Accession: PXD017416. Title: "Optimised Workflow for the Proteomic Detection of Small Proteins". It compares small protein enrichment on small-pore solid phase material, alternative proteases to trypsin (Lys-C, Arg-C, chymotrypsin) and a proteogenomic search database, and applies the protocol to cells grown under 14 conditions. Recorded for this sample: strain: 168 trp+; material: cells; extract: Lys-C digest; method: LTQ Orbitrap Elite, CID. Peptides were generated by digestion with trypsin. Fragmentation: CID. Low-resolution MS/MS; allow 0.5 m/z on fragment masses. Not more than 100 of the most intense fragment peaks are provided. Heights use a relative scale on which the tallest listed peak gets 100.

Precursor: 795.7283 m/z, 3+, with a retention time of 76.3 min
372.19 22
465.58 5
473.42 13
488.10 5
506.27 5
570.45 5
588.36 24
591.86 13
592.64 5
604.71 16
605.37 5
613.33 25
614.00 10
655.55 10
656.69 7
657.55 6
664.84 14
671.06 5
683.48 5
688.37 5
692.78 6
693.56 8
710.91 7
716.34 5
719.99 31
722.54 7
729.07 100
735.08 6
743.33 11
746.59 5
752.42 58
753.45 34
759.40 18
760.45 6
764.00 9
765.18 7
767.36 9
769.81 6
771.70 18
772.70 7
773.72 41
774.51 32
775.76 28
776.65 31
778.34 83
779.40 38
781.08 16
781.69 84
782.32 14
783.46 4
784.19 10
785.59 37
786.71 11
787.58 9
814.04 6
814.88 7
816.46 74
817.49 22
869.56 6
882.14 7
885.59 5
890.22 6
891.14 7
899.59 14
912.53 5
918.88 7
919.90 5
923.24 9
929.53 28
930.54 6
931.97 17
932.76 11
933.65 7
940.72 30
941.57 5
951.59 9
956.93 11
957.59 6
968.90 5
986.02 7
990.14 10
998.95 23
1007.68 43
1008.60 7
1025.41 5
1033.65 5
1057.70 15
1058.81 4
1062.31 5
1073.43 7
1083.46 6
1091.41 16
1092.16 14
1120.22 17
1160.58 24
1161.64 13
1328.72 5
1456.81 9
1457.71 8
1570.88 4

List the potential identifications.
FGDSVTTDHISPAGAIGK(carb)DTPAGK (90%)

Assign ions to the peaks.
372.19 [y4] | 473.42 [y5] | 588.36 [y6] | 759.40 [y7] | 816.46 [y8] | 929.53 [y9] | 1057.70 [y11] | 613.33 [y13^2] | 781.69 [y16^2] | 940.72 [y19^2] | 990.14 [y20^2] | 1033.65 [y21^2] | 506.27 [b5] | 1073.43 [b10] | 1160.58 [b11] | 1328.72 [b13] | 664.84 [b13^2] | 693.56 [b14^2] | 1456.81 [b15] | 729.07 [b15^2] | 785.59 [b16^2] | 814.04 [b17^2] | 899.59 [b18^2] | 956.93 [b19^2] | 1007.68 [b20^2] | 1120.22 [b23^2] | 912.53 [y9-NH3] | 719.99 [b15-H2O^2] | 776.65 [b16-H2O^2] | 931.97 [y19-NH3^2 or y19-H2O^2] | 1091.41 [y22^2 or b22^2] | 760.45 [y7 13C] | 817.49 [y8 13C] | 930.54 [y9 13C] | 1058.81 [y11 13C] | 1161.64 [b11 13C] | 1457.71 [b15 13C]

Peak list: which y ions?
y4, y5, y6, y7, y8, y9, y11, y13, y16, y19, y20 and y21.

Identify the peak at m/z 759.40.
The peak at m/z 759.40 is y7: the last 7 residues (KDTPAGK), charge 1+.